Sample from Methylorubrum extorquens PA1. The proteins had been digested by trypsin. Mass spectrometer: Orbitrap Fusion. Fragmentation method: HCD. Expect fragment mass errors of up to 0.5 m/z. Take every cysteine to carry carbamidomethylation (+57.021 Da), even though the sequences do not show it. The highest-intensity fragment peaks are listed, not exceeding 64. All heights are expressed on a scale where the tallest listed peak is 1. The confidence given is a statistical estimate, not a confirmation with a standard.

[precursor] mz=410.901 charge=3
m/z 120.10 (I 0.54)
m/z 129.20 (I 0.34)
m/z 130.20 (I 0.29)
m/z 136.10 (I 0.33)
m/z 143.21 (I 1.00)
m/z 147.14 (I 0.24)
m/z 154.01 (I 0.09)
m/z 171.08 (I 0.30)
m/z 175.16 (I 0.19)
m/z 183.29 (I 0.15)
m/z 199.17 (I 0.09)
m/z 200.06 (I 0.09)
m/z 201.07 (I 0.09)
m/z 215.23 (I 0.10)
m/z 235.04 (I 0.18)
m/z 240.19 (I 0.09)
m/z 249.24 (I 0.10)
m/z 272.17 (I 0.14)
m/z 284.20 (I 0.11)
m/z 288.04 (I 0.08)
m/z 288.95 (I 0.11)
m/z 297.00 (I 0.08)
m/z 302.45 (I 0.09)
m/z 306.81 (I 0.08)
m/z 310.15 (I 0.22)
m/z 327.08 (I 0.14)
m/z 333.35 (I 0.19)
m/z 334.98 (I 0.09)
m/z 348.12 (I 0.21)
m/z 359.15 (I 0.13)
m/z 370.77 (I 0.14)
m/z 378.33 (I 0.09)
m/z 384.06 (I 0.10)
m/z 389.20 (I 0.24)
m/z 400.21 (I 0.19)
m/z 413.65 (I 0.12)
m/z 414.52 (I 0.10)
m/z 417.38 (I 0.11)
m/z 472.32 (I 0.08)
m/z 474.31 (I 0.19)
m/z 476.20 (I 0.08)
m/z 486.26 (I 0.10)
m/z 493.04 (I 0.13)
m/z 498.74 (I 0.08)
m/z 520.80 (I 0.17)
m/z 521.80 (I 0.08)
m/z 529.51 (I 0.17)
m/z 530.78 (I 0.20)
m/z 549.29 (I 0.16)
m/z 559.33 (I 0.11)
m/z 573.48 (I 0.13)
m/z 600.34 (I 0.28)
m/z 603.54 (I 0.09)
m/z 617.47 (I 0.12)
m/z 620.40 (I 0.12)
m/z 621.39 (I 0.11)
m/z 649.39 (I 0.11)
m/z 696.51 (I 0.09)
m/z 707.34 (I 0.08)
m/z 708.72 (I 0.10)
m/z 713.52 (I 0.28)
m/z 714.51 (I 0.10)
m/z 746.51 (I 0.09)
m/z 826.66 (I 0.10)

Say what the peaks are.
143.21 a2; 171.08 b2; 175.16 y1; 240.19 b3-H2O; 272.17 y2; 400.21 y3; 530.78 y9^2; 600.34 y5; 713.52 y6; 714.51 y6+i

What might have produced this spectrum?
{"GLSM[Oxidation]LIAEKPR": "very high"}